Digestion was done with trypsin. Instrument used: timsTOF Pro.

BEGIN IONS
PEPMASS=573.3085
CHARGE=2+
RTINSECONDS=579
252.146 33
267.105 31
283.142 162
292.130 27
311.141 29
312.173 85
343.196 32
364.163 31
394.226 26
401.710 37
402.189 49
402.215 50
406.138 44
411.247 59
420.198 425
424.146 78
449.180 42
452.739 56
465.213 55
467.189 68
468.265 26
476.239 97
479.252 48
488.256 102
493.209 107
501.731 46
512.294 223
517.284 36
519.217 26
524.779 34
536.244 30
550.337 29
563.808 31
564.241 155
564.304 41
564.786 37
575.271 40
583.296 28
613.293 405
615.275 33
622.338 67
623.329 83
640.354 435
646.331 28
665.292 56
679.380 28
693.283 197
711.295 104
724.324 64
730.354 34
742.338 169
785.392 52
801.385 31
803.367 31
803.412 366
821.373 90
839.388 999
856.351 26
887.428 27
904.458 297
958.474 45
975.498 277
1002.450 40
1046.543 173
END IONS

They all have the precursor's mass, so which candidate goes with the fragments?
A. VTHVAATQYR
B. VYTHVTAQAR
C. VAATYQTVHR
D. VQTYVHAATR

Select C (VAATYQTVHR). b and y ions that find a matching peak: 1 for A, 1 for B, 12 for C and 1 for D.

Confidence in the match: 99%
Peak labels:
- y2, 312.173
- b4, 343.196
- y3-NH3, 394.226
- y6²⁺, 402.215
- y3, 411.247
- y7²⁺, 452.739
- y8-H2O²⁺, 479.252
- y8²⁺, 488.256
- y4, 512.294
- precursor-H2O²⁺, 564.304
- precursor-NH3²⁺, 564.786
- y5-H2O, 622.338
- y5-NH3, 623.329
- y5, 640.354
- y6-H2O, 785.392
- y6, 803.412
- y7-NH3, 887.428
- y7, 904.458
- y8-NH3, 958.474
- y8, 975.498
- y9, 1046.543